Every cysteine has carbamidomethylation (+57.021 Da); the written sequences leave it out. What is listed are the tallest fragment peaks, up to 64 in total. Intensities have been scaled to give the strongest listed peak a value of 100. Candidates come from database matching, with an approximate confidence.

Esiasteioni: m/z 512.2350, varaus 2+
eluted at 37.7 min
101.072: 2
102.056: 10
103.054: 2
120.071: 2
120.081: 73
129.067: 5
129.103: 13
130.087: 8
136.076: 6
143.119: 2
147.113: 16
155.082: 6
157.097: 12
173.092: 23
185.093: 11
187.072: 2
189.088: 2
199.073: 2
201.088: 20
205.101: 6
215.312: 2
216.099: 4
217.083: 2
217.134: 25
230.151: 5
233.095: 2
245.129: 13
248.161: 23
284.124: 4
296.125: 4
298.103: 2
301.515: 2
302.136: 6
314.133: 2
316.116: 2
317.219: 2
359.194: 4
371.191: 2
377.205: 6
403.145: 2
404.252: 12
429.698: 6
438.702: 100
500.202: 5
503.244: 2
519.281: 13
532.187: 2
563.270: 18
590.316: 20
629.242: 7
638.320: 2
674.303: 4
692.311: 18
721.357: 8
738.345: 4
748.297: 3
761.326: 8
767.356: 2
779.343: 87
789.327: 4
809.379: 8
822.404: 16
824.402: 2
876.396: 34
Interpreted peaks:
102.056,E immonium
120.081,F immonium
129.103,y1-18
130.087,y1-17
147.113,y1
157.097,internal PS-28
185.093,internal PS
187.072,internal EG
189.088,internal SE-28
199.073,internal SE-18
217.083,internal SE
217.134,a2
230.151,y2-18
245.129,b2
248.161,y2
296.125,internal PSE-18
298.103,internal EGE-18
314.133,internal PSE
316.116,internal EGE
359.194,y3-18
377.205,y3
403.145,internal SEGE
429.698,y8-18^2+
438.702,y8^2+
500.202,internal PSEGE
563.270,y5
629.242,internal PSEGEE
674.303,y6-18
692.311,y6
761.326,y7-18
779.343,y7
876.396,y8
Plausible peptides:
* FPSEGEETK - 99%
Modifications: none | Theoretical neutral mass: 1022.4557 Da | Error: -0.2 ppm | Backbone bonds with an ion: 7 of 8 | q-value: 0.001 | Protein: folate gamma-glutamyl hydrolase (GGH, A0A8V0X868) | Location: 407-415 | Protein's organism: Gallus gallus | Neutral mass: 1022.455 Da

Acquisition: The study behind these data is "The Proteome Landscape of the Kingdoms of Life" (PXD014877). The sample: organism: Gallus gallus; fraction: high-pH fraction 7. Digestion was done with trypsin. Acquired on Q Exactive with HCD.